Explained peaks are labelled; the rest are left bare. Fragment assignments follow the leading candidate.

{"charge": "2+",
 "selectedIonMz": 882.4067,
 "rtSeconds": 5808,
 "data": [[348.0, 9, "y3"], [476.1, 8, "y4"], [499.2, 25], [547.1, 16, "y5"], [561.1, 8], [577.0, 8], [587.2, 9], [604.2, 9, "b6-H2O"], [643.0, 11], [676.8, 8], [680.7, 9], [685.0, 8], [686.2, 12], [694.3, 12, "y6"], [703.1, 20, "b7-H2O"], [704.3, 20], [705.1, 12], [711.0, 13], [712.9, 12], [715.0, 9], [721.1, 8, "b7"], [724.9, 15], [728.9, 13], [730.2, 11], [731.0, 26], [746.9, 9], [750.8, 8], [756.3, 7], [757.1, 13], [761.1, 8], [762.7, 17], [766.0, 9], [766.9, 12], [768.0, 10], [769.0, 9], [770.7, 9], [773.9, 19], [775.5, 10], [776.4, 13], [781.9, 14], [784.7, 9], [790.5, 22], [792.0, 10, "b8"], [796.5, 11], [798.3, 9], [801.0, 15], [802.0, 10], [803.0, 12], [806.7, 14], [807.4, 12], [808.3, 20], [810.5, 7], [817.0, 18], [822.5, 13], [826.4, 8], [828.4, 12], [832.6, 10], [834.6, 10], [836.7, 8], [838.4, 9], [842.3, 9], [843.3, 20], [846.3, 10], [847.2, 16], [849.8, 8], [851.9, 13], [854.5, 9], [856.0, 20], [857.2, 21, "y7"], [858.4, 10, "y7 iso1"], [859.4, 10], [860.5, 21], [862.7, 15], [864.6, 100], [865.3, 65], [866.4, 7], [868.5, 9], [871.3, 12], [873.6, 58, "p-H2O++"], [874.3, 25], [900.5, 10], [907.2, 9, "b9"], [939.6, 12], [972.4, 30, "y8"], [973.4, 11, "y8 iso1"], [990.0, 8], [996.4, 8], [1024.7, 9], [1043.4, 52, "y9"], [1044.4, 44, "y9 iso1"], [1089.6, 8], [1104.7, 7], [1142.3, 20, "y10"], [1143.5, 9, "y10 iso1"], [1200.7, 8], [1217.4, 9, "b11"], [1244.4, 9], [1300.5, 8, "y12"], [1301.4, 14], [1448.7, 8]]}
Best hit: ANMFGTVADYFAQSNK
Match confidence: 0.99
Mods: none
Chemical formula: C78H114N20O25S
Precursor mass error: +0.2 ppm
Bond coverage: 9 of 15
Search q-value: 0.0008
Source protein: 5-keto-4-deoxy-D-glucarate aldolase (garL, Q8XAE3)
Position in protein: 129-144
Taxon: Escherichia coli
Stretches of unproven order: A1-F4, G5-T6, S14-K16

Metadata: The sample was taken from Escherichia coli. Experimental condition: method: C18 nanoLC, Orbitrap Fusion Lumos, positive mode, DDA CID. Digestion protease: trypsin. Fragmentation technique: CID. The fragment scans are low resolution (about ±0.5 m/z).